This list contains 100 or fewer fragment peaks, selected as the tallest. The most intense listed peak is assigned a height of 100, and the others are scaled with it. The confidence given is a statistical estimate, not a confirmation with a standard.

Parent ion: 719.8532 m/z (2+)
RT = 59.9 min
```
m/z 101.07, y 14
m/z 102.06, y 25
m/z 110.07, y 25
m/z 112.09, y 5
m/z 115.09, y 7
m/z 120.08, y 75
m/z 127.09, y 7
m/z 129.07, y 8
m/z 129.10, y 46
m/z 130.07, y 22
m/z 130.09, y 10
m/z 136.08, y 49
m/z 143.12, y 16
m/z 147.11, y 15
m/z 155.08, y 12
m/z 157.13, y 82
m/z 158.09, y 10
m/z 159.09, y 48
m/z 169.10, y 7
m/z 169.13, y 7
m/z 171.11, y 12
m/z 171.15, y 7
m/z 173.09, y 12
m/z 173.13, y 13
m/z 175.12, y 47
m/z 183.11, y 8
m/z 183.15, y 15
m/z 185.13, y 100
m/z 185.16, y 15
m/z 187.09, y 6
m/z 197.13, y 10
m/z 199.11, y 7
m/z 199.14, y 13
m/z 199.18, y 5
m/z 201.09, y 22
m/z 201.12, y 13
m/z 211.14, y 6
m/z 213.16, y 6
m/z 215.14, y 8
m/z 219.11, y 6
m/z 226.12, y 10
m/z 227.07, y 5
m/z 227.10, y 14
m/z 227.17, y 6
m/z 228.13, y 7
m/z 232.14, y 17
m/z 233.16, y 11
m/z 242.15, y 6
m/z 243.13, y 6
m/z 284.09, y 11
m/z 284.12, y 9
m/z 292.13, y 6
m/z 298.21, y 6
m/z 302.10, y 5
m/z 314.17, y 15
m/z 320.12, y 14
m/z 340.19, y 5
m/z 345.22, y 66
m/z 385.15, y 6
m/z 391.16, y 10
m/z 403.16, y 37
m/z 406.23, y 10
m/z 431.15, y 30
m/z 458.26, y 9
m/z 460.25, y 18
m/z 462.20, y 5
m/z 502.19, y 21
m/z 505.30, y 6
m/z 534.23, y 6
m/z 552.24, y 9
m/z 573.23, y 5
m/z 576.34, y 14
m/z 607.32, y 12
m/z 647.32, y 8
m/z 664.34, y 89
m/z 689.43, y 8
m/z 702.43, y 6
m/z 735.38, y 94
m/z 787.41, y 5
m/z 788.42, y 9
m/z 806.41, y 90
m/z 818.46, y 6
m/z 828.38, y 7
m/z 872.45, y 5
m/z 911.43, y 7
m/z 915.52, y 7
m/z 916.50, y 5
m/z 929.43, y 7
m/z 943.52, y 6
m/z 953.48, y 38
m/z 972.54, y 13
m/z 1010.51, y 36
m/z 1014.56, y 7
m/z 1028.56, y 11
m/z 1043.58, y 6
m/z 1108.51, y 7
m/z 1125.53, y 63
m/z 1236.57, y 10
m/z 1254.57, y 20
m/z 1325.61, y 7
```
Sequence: LAEN(deam)GFAAGFDLGR
Confidence in the match: very high, 99%
PTMs: deamidation on N4
Chemical formula: C64H95N17O21
Monoisotopic mass: 1437.6888 Da
Share of listed intensity explained: 58%
From protein: Probable glycine dehydrogenase (decarboxylating) subunit 1 (gcvPA, Q2RH48)
Residues: 397-410
Taxon: Moorella thermoacetica
Precursor neutral mass: 1437.692 Da
Residues the ladder does not order: none
Peak labels:
101.07,int AG-CO
102.06,imm. E
112.09,imm. R-NH3
120.08,imm. F
129.07,int AG
143.12,int LG-CO
157.13,a2
158.09,y1-NH3
171.11,int LG
173.09,int AE-CO
175.12,y1
185.13,b2
201.09,int AE
219.11,int FA
232.14,y2
284.09,int EN(deam)G-H2O
302.10,int EN(deam)G
314.17,b3
320.12,int N(deam)GF
345.22,y3
391.16,int N(deam)GFA
460.25,y4
607.32,y5
664.34,y6
735.38,y7
806.41,y8
953.48,y9
1010.51,y10
1108.51,y11-NH3
1125.53,y11
1236.57,y12-H2O
1254.57,y12
1325.61,y13

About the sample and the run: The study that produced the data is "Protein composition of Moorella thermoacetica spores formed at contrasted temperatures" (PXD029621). The biological source of the sample is Moorella thermoacetica ATCC 39073. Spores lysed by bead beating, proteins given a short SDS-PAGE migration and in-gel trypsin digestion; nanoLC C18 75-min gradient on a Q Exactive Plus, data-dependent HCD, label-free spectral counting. Sample conditions: strain: ATCC 39073; material: spores; treatment: sporulation at 55 °C; medium: meat liver agar; extract: total spore protein extract. Proteins were digested with trypsin. Acquisition: HCD on Exactive Plus.